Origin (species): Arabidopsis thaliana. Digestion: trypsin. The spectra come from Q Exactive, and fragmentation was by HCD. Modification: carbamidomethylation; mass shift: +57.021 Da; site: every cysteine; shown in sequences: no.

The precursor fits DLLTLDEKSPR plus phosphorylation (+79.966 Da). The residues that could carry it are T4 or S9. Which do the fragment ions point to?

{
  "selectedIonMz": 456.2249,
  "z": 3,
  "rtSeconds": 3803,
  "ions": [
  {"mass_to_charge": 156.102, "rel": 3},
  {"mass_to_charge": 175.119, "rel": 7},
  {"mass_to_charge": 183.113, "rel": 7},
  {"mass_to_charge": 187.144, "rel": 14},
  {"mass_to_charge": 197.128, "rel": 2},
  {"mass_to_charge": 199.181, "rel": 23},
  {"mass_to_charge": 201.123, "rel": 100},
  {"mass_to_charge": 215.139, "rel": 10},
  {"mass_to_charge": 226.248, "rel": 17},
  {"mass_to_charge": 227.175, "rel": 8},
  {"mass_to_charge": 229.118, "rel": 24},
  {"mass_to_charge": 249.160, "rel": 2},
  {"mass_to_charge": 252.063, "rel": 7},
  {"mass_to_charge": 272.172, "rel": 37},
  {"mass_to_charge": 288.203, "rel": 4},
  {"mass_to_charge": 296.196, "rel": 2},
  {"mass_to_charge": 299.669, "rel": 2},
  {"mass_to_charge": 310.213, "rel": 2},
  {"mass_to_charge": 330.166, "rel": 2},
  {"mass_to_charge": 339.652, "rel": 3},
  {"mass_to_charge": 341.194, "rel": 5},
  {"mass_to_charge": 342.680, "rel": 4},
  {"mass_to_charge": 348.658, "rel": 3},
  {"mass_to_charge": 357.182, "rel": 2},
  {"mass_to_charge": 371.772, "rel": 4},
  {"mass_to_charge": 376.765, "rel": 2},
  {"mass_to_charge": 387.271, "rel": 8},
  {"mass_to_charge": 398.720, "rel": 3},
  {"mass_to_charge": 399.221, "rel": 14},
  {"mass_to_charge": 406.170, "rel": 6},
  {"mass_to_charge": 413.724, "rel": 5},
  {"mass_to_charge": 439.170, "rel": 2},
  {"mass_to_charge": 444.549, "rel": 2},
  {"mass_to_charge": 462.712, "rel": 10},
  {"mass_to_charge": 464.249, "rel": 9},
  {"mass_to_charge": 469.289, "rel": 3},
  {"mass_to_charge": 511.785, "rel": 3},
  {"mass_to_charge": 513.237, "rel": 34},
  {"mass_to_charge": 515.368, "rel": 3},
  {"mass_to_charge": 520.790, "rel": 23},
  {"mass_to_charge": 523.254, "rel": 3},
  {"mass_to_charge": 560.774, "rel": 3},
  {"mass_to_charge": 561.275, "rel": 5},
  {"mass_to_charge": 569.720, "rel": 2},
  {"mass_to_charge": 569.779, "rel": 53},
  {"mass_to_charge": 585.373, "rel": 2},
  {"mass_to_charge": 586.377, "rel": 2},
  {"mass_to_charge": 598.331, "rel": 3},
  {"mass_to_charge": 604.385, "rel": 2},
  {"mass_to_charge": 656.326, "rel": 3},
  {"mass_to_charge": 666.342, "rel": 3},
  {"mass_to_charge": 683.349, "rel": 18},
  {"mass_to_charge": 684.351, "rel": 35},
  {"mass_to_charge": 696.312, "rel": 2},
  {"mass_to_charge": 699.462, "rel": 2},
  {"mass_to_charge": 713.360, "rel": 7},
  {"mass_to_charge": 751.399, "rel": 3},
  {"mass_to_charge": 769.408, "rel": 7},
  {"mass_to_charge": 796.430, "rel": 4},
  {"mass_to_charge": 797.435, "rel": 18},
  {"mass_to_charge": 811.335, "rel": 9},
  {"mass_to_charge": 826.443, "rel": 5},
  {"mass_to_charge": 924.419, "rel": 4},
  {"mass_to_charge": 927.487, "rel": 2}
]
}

What is seen for y6^2 at 406.170, y7^2 at 462.712 and y6 at 811.335 fits S9 and does not fit T4. The answer is S9, corresponding to DLLTLDEKS(ph)PR.

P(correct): 99%
Annotated peaks:
m/z 175.12: y1
m/z 187.14: internal LT-CO
m/z 197.13: internal LT-H2O
m/z 199.18: internal LL-CO
m/z 201.12: a2
m/z 215.14: internal LT
m/z 227.18: internal LL
m/z 229.12: b2
m/z 272.17: y2
m/z 299.67: y5-H3PO4^2
m/z 330.17: internal TLD
m/z 339.65: y5-H2O^2
m/z 341.19: y3-H3PO4
m/z 348.66: y5^2
m/z 357.18: y6-H3PO4^2
m/z 406.17: y6^2
m/z 413.72: y7-H3PO4^2
m/z 439.17: y3
m/z 462.71: y7^2
m/z 464.25: y8-H3PO4^2
m/z 469.29: y4-H3PO4
m/z 513.24: y8^2
m/z 520.79: y9-H3PO4^2
m/z 560.77: y9-H2O^2
m/z 569.78: y9^2
m/z 598.33: y5-H3PO4
m/z 696.31: y5
m/z 713.36: y6-H3PO4
m/z 811.34: y6
m/z 826.44: y7-H3PO4
m/z 924.42: y7
m/z 927.49: y8-H3PO4